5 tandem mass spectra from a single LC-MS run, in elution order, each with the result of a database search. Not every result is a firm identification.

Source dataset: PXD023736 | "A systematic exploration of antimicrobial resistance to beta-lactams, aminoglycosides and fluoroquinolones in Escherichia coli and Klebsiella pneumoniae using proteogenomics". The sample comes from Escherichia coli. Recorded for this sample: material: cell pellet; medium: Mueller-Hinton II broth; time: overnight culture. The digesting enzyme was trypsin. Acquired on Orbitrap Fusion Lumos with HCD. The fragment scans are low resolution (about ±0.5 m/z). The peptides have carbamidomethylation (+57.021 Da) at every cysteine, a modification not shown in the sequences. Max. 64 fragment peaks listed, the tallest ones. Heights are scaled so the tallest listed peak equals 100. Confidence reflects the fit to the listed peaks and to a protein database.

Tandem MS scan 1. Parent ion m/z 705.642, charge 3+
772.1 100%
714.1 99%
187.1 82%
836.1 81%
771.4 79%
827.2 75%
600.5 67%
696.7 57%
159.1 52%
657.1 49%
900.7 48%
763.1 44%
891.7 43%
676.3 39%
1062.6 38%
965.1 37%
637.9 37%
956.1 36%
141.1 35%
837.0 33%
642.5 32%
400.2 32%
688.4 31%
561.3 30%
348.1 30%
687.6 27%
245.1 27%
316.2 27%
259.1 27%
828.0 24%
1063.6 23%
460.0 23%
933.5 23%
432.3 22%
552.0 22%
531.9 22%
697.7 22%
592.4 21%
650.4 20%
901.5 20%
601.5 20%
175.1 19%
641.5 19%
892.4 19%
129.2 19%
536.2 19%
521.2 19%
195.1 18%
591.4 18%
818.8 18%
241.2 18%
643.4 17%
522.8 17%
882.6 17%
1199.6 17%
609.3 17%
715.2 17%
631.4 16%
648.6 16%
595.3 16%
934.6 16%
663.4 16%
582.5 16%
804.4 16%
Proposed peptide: ADEEEN[Deamidated]NLHEEKDEERK [0.55]; alternatively ADEEENN[Deamidated]LHEEKDEERK [0.45]
Same sequence; the site is what is uncertain.
Peaks accounted for for the leading candidate:
772.1 100% "unknown"
714.1 99% "y11(2+)"
187.1 82% "b2"
836.1 81% "y13(2+)"
771.4 79% "y12(2+)"
827.2 75% "unknown"
600.5 67% "y9(2+)"
696.7 57% "unknown"
159.1 52% "a2"
657.1 49% "y10(2+) or b16(3+)"
900.7 48% "y14(2+)"
763.1 44% "unknown"
891.7 43% "unknown"
676.3 39% "y5"
1062.6 38% "y8"
965.1 37% "y15(2+)"
637.9 37% "unknown"
956.1 36% "unknown"
141.1 35% "unknown"
837.0 33% "unknown"
642.5 32% "unknown"
400.2 32% "unknown"
688.4 31% "unknown"
561.3 30% "y4"
348.1 30% "unknown"
687.6 27% "unknown"
245.1 27% "unknown"
316.2 27% "b3"
259.1 27% "unknown"
828.0 24% "unknown"
1063.6 23% "y8+i"
460.0 23% "unknown"
933.5 23% "y7"
432.3 22% "y3"
552.0 22% "unknown"
531.9 22% "y8(2+)"
697.7 22% "unknown"
592.4 21% "unknown"
650.4 20% "unknown"
901.5 20% "unknown"
601.5 20% "unknown"
175.1 19% "unknown"
641.5 19% "unknown"
892.4 19% "unknown"
129.2 19% "y1-H2O"
536.2 19% "unknown"
521.2 19% "unknown"
195.1 18% "unknown"
591.4 18% "unknown"
818.8 18% "unknown"
241.2 18% "unknown"
643.4 17% "unknown"
522.8 17% "y8-H2O(2+)"
882.6 17% "unknown"
1199.6 17% "y9"
609.3 17% "unknown"
715.2 17% "unknown"
631.4 16% "unknown"
648.6 16% "unknown"
595.3 16% "unknown"
934.6 16% "y7+i"
663.4 16% "unknown"
582.5 16% "unknown"
804.4 16% "y6"

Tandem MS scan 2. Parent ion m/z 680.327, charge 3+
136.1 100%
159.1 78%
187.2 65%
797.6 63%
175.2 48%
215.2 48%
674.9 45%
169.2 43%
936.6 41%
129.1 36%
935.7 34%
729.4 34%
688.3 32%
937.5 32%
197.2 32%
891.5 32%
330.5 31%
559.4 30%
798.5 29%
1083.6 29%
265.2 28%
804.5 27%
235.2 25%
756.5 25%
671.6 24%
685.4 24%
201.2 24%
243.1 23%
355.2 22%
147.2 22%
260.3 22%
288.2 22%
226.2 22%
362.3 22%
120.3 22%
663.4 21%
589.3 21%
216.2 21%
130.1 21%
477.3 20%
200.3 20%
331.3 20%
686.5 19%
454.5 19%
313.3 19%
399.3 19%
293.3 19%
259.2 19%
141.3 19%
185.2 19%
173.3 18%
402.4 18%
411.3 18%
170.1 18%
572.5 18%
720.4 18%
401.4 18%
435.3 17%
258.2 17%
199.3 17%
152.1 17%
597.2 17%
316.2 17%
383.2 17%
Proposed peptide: MQAAGAQAYLVNTGWN[Deamidated]GTGK [0.98]
Share of listed intensity explained: 28%; Order not shown by the fragments: M1-Q2, A3-A8, Y9-V11, G17-G19
Peaks accounted for:
136.1 100% "Imm-Y"
159.1 78% "Imm-W"
187.2 65% "unknown"
797.6 63% "unknown"
175.2 48% "unknown"
215.2 48% "unknown"
674.9 45% "unknown"
169.2 43% "unknown"
936.6 41% "unknown"
129.1 36% "y1-H2O"
935.7 34% "y9"
729.4 34% "b8"
688.3 32% "unknown"
937.5 32% "unknown"
197.2 32% "unknown"
891.5 32% "unknown"
330.5 31% "unknown"
559.4 30% "unknown"
798.5 29% "unknown"
1083.6 29% "unknown"
265.2 28% "unknown"
804.5 27% "y8-NH3"
235.2 25% "unknown"
756.5 25% "unknown"
671.6 24% "unknown"
685.4 24% "unknown"
201.2 24% "unknown"
243.1 23% "b2-NH3"
355.2 22% "unknown"
147.2 22% "y1"
260.3 22% "b2"
288.2 22% "y3-NH3"
226.2 22% "unknown"
362.3 22% "y4"
120.3 22% "unknown"
663.4 21% "y6"
589.3 21% "unknown"
216.2 21% "unknown"
130.1 21% "unknown"
477.3 20% "y5"
200.3 20% "unknown"
331.3 20% "unknown"
686.5 19% "unknown"
454.5 19% "unknown"
313.3 19% "unknown"
399.3 19% "unknown"
293.3 19% "unknown"
259.2 19% "unknown"
141.3 19% "unknown"
185.2 19% "unknown"
173.3 18% "unknown"
402.4 18% "unknown"
411.3 18% "y8(2+)"
170.1 18% "unknown"
572.5 18% "unknown"
720.4 18% "y7"
401.4 18% "unknown"
435.3 17% "unknown"
258.2 17% "unknown"
199.3 17% "unknown"
152.1 17% "unknown"
597.2 17% "unknown"
316.2 17% "unknown"
383.2 17% "unknown"

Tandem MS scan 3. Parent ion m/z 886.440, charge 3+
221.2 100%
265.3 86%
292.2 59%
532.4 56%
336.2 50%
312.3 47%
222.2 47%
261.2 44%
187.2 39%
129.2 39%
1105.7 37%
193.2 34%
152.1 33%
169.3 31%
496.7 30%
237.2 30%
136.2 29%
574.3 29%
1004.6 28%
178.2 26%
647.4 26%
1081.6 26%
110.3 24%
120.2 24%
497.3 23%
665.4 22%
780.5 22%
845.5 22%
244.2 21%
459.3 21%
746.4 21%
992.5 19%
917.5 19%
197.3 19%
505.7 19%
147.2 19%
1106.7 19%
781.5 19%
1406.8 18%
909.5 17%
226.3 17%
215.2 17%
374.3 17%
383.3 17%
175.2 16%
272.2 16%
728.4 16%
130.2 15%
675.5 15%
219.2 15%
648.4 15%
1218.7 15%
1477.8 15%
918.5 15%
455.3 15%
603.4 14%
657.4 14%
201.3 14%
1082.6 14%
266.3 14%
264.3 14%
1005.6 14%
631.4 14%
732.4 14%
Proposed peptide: [Delta:H(2)C(2)]-THAPVDFDTAVASTITSHDAGYINK [0.85]
Share of listed intensity explained: 48%; Order not shown by the fragments: T1-H2, P4-V5, F7-D8, T9-A10, S13-T14, A20-Y22
Peaks accounted for:
221.2 100% "unknown"
265.3 86% "b2"
292.2 59% "unknown"
532.4 56% "b5"
336.2 50% "b3"
312.3 47% "unknown"
222.2 47% "unknown"
261.2 44% "y2"
187.2 39% "unknown"
129.2 39% "y1-H2O"
1105.7 37% "y10"
193.2 34% "unknown"
152.1 33% "unknown"
169.3 31% "unknown"
496.7 30% "unknown"
237.2 30% "a2"
136.2 29% "Imm-Y"
574.3 29% "unknown"
1004.6 28% "y9"
178.2 26% "unknown"
647.4 26% "b6"
1081.6 26% "b10"
110.3 24% "Imm-H"
120.2 24% "Imm-F"
497.3 23% "unknown"
665.4 22% "y6"
780.5 22% "y7"
845.5 22% "unknown"
244.2 21% "y2-NH3"
459.3 21% "y8(2+)"
746.4 21% "unknown"
992.5 19% "b9-H2O"
917.5 19% "y8"
197.3 19% "unknown"
505.7 19% "unknown"
147.2 19% "y1"
1106.7 19% "y10+i"
781.5 19% "unknown"
1406.8 18% "y13"
909.5 17% "b8"
226.3 17% "unknown"
215.2 17% "unknown"
374.3 17% "y3"
383.3 17% "unknown"
175.2 16% "unknown"
272.2 16% "unknown"
728.4 16% "unknown"
130.2 15% "unknown"
675.5 15% "unknown"
219.2 15% "unknown"
648.4 15% "unknown"
1218.7 15% "y11"
1477.8 15% "y14"
918.5 15% "y8+i"
455.3 15% "b8(2+)"
603.4 14% "unknown"
657.4 14% "unknown"
201.3 14% "unknown"
1082.6 14% "b10+i"
266.3 14% "unknown"
264.3 14% "unknown"
1005.6 14% "y9+i"
631.4 14% "unknown"
732.4 14% "unknown"

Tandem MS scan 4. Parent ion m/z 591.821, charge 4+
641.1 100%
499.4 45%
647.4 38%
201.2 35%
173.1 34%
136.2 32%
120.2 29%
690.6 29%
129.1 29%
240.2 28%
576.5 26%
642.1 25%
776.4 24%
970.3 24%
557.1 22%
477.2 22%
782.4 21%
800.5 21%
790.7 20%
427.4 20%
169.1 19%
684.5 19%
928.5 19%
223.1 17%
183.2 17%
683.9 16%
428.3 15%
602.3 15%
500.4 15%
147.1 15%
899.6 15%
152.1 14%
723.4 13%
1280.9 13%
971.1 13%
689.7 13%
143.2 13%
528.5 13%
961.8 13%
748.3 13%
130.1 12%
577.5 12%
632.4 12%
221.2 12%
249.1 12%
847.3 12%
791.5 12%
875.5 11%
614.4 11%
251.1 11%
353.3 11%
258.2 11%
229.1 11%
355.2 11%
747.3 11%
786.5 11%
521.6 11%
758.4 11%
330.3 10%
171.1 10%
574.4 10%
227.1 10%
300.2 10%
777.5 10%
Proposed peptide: DGISYTFSIVPAALGKEDPVRK at M+1 [0.99]
Share of listed intensity explained: 42%; Order not shown by the fragments: D1-G2, I3-T6, S8-I9, P11-A12, A13-L14, G15-E17, P19-V20
Peaks accounted for:
641.1 100% "y12(2+)"
499.4 45% "y4"
647.4 38% "unknown"
201.2 35% "unknown"
173.1 34% "b2"
136.2 32% "Imm-Y"
120.2 29% "Imm-F"
690.6 29% "y13(2+)"
129.1 29% "y1-H2O"
240.2 28% "unknown"
576.5 26% "y16(3+)"
642.1 25% "unknown"
776.4 24% "unknown"
970.3 24% "unknown"
557.1 22% "y10(2+)"
477.2 22% "unknown"
782.4 21% "unknown"
800.5 21% "unknown"
790.7 20% "y15(2+)"
427.4 20% "unknown"
169.1 19% "unknown"
684.5 19% "unknown"
928.5 19% "y8"
223.1 17% "unknown"
183.2 17% "unknown"
683.9 16% "unknown"
428.3 15% "unknown"
602.3 15% "unknown"
500.4 15% "y4+i"
147.1 15% "y1"
899.6 15% "unknown"
152.1 14% "y2(2+)"
723.4 13% "unknown"
1280.9 13% "y12"
971.1 13% "unknown"
689.7 13% "unknown"
143.2 13% "unknown"
528.5 13% "unknown"
961.8 13% "unknown"
748.3 13% "unknown"
130.1 12% "unknown"
577.5 12% "unknown"
632.4 12% "unknown"
221.2 12% "unknown"
249.1 12% "unknown"
847.3 12% "unknown"
791.5 12% "unknown"
875.5 11% "b17(2+)"
614.4 11% "y5"
251.1 11% "unknown"
353.3 11% "unknown"
258.2 11% "a3"
229.1 11% "unknown"
355.2 11% "b4-H2O"
747.3 11% "y14(2+) or b15(2+)"
786.5 11% "unknown"
521.6 11% "unknown"
758.4 11% "unknown"
330.3 10% "unknown"
171.1 10% "unknown"
574.4 10% "unknown"
227.1 10% "unknown"
300.2 10% "unknown"
777.5 10% "unknown"

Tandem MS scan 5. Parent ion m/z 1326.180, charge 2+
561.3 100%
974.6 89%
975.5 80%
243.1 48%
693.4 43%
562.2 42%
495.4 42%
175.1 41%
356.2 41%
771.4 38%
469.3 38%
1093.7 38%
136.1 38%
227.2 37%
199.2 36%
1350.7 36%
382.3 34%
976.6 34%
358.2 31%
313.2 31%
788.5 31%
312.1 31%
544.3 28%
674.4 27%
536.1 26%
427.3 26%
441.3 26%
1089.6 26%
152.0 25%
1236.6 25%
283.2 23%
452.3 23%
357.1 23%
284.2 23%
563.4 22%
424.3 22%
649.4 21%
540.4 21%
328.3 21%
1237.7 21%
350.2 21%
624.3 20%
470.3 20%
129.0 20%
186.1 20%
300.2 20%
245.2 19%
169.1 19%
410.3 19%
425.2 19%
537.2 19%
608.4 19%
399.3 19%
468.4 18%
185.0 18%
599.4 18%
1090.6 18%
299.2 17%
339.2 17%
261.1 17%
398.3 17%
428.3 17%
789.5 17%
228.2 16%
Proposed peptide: LIGGQIAPDHGEILFDGENIPAMSR at M+1 [0.80]; alternatively LIGGQIAPDHGEILFDGEN[Deamidated]IPAMSR [0.10]
A deamidated peptide is hard to tell from a heavier isotope of the unmodified one.
Peaks accounted for for the leading candidate:
561.3 100% "y5"
974.6 89% "y9"
975.5 80% "unknown"
243.1 48% "unknown"
693.4 43% "unknown"
562.2 42% "y5+i"
495.4 42% "unknown"
175.1 41% "y1"
356.2 41% "unknown"
771.4 38% "y7-NH3"
469.3 38% "b5"
1093.7 38% "unknown"
136.1 38% "unknown"
227.2 37% "b2"
199.2 36% "a2"
1350.7 36% "unknown"
382.3 34% "unknown"
976.6 34% "unknown"
358.2 31% "unknown"
313.2 31% "a4"
788.5 31% "y7"
312.1 31% "unknown"
544.3 28% "y5-NH3"
674.4 27% "y6"
536.1 26% "unknown"
427.3 26% "unknown"
441.3 26% "a5"
1089.6 26% "y10"
152.0 25% "unknown"
1236.6 25% "y11"
283.2 23% "unknown"
452.3 23% "b5-NH3"
357.1 23% "unknown"
284.2 23% "unknown"
563.4 22% "unknown"
424.3 22% "unknown"
649.4 21% "unknown"
540.4 21% "unknown"
328.3 21% "unknown"
1237.7 21% "y11+i"
350.2 21% "unknown"
624.3 20% "unknown"
470.3 20% "unknown"
129.0 20% "unknown"
186.1 20% "unknown"
300.2 20% "unknown"
245.2 19% "y2-NH3"
169.1 19% "unknown"
410.3 19% "unknown"
425.2 19% "unknown"
537.2 19% "unknown"
608.4 19% "unknown"
399.3 19% "unknown"
468.4 18% "unknown"
185.0 18% "unknown"
599.4 18% "unknown"
1090.6 18% "y10+i"
299.2 17% "unknown"
339.2 17% "unknown"
261.1 17% "unknown"
398.3 17% "unknown"
428.3 17% "unknown"
789.5 17% "y7+i"
228.2 16% "unknown"